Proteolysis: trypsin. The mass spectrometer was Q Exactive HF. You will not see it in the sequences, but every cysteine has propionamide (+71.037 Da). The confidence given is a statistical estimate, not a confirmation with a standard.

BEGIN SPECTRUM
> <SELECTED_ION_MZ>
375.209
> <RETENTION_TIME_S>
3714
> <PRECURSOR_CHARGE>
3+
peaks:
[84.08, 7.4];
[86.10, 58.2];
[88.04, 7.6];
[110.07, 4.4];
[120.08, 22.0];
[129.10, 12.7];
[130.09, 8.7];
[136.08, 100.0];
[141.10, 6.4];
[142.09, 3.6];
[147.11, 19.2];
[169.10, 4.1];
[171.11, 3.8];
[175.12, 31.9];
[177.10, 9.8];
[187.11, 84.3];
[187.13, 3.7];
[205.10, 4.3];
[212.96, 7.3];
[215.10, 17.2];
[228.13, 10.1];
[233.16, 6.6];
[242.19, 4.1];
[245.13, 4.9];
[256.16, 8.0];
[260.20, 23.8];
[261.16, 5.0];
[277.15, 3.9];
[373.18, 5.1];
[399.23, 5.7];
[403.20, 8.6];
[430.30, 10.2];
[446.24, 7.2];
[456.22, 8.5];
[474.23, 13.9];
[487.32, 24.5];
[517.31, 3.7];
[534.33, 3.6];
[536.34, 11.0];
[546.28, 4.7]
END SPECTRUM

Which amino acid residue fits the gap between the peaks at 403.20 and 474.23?
With a residue mass of 71.04, alanine (A) matches the gap of 71.03.

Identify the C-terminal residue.
Lysine (K).

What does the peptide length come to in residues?
11 amino acid residues.

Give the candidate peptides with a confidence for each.
TPFGAYGGLLK (99%)

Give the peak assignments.
84.08 imm(K-NH3)
86.10 imm(L/I)
120.08 imm(F)
129.10 y1-H2O
130.09 y1-NH3
136.08 imm(Y)
147.11 y1
171.11 a2
177.10 int FG-CO
205.10 int FG
228.13 int GGL
242.19 y2-H2O
245.13 int PF
260.20 y2
373.18 int PFGA
403.20 b4
430.30 y4
446.24 a5
456.22 b5-H2O
474.23 b5
487.32 y5